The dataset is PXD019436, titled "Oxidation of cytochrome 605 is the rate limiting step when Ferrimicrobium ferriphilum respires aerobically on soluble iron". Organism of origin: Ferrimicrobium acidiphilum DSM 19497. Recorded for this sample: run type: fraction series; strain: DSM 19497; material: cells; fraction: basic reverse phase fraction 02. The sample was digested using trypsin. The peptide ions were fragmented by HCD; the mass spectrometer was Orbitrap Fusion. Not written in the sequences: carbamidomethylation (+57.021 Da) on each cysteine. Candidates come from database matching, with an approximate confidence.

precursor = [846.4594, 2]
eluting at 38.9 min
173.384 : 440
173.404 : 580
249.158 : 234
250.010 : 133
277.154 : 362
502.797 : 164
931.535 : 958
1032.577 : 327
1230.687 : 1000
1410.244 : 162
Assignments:
931.535,y8
1032.577,y9 +T
1230.687,y11 +PT
277.154,b2 +YL
249.158,a2
Rank 1: YLANPTTPVALTFQR [90%]
Monoisotopic mass: 1690.9043 Da | Mass error: -0.0 ppm | Share of listed intensity explained: 66% | Cleavages seen: 4 of 14 | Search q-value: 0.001 | Protein match: Transport permease protein (tagG, A0A0D8FUZ5) | Position in protein: 239-253 | Termini: one end was not made by the enzyme | Order not fixed by the main ion series: Y1-L2, A3-N4, P5-T6, P8-R15